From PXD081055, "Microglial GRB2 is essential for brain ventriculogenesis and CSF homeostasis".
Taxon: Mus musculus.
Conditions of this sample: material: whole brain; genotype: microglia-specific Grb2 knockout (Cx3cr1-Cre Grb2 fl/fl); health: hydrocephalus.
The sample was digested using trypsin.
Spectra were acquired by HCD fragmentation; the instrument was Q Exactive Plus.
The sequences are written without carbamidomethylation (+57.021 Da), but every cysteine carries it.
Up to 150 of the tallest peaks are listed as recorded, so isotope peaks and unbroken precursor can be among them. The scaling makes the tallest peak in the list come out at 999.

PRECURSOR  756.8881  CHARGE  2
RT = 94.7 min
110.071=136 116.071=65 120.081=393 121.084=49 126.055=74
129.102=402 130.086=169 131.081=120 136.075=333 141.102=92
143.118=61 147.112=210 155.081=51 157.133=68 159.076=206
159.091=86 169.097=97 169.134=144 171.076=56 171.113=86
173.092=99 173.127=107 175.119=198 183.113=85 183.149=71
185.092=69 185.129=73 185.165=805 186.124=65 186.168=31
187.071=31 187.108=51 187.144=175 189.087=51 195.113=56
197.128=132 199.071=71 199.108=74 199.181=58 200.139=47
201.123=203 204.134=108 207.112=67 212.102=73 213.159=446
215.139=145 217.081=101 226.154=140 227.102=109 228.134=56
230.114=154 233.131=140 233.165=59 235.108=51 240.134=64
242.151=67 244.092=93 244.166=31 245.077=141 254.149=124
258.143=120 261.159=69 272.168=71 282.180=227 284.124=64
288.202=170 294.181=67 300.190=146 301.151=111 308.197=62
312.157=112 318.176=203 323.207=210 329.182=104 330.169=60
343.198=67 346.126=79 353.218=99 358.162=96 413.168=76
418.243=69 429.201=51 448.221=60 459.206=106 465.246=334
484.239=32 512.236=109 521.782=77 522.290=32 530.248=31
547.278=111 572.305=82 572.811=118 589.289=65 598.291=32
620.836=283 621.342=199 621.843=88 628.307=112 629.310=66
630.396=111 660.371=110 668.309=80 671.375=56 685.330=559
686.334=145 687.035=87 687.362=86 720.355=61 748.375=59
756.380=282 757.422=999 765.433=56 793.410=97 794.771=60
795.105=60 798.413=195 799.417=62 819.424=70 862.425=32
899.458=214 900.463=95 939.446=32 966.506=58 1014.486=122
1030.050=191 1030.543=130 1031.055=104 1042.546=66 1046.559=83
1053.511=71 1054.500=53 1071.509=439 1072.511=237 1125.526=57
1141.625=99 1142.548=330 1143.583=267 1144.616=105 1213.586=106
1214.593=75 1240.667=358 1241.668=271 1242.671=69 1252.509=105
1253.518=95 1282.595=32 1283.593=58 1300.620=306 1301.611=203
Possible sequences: {"VLSAAGDTLGYFNGK": "confident, 99%"}
Chemical formula: C68H105N17O22
Monoisotopic mass: 1511.7620 Da
Share of listed intensity explained: 48%
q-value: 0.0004
Source protein: ADP-ribosylhydrolase ARH1 (Adprh, P54923)
Residues: 14-28
Precursor neutral mass: 1511.762 Da
Cleavage: one end was not made by the enzyme
Interpreted peaks: y1 (147.112); y2 (204.134); y3 (318.176); y4 (465.246); y5 (628.307); y6 (685.330); y7 (798.413); y8 (899.458); y9 (1014.486); y10 (1071.509); y11 (1142.548); y12 (1213.586); y13 (1300.620); b2 (213.159); b3 (300.190); y1-H2O (129.102); y1-NH3 (130.086); y2-H2O (186.124); y2-NH3 (187.108); y3-NH3 (301.151); y4-NH3 (448.221); y11-NH3 (1125.526); y12-H2O^2+ (598.291); y13-H2O (1282.595); y13-NH3 (1283.593); b3-H2O (282.180); b4-H2O (353.218); a2 (185.165); prec-NH3^2+ (748.375); int(SA-CO) (131.081); int(LG-CO) (143.118); int(SA) (159.076); int(LG) (171.113); int(LS-CO) (173.127); int(LS-H2O) (183.113); int(TL-CO) (187.144); int(DT-CO) (189.087); int(TL-H2O) (197.128); int(DT-H2O) (199.071); int(LS) (201.123); int(SAA-H2O) (212.102); int(TL) (215.139); int(DT) (217.081); int(SAA) (230.114); int(AGD) (244.092); int(LSAA) (343.198); imm. F (120.081); imm. Y (136.075); imm. F iso1 (121.084); a2 iso1 (186.168); y5 iso1 (629.310); y6 iso1 (686.334); y7 iso1 (799.417); y8 iso1 (900.463); y10 iso1 (1072.511); y12 iso1 (1214.593)